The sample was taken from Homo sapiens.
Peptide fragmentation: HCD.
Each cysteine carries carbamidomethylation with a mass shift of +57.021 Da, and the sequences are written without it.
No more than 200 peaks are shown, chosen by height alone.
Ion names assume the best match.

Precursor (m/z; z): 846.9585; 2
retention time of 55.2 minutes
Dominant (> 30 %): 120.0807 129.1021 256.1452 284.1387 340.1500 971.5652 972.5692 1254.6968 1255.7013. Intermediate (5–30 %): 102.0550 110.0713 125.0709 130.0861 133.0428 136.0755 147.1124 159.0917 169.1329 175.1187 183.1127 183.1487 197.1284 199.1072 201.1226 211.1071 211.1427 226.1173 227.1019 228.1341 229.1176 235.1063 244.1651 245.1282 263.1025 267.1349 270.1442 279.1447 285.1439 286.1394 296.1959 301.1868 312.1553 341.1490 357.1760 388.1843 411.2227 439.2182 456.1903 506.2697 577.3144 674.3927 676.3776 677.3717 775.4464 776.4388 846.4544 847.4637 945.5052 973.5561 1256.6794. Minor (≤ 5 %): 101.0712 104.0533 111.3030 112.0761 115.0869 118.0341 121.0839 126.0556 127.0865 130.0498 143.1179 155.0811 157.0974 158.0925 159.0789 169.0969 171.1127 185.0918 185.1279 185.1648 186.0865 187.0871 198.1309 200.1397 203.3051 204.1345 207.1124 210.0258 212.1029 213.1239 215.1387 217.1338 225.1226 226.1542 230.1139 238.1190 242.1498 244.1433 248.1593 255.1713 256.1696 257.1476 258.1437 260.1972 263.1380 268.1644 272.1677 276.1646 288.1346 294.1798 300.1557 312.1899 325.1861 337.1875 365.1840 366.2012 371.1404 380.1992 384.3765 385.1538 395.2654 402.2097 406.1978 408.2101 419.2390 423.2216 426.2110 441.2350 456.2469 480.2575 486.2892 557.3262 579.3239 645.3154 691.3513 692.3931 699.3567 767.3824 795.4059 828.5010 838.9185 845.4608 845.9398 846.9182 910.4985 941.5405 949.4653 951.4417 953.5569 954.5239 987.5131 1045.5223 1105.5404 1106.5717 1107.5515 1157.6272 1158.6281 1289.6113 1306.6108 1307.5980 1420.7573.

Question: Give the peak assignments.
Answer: 101.0712 [imm Q], 102.0550 [imm E], 120.0807 [imm F], 121.0839 [imm F+i], 143.1179 [VA-CO internal], 157.0974 [SP-CO internal], 158.0925 [y1-NH3], 159.0917 [imm W], 169.1329 [VP-CO internal], 171.1127 [VA internal], 175.1187 [y1], 183.1127 [a2], 185.0918 [SP internal], 197.1284 [VP internal], 198.1309 [VP internal+i], 201.1226 [VE-CO internal], 211.1071 [b2], 217.1338 [PF-CO internal], 229.1176 [VE internal], 245.1282 [PF internal], 256.1452 [PW-CO internal], 257.1476 [PW-CO internal+i], 258.1437 [VAS internal], 284.1387 [PW internal], 285.1439 [PW internal+i], 296.1959 [PVV internal], 312.1553 [a3], 340.1500 [b3], 395.2654 [PVVV internal], 402.2097 [y3-NH3], 411.2227 [a4], 419.2390 [y3], 439.2182 [b4], 480.2575 [VPWP internal], 486.2892 [y9^2], 506.2697 [y4], 577.3144 [y5], 579.3239 [y10^2], 676.3776 [y6], 775.4464 [y7], 953.5569 [y9-H2O], 971.5652 [y9], 972.5692 [y9+i], 1254.6968 [y11], 1255.7013 [y11+i]

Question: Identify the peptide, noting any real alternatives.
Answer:
- (-17.03)-QVEVPWPVVVASPFR	firm, 99%

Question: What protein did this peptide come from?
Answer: Aldehyde dehydrogenase family 16 member A1 (ALDH16A1, Q8IZ83), residues 396 to 410.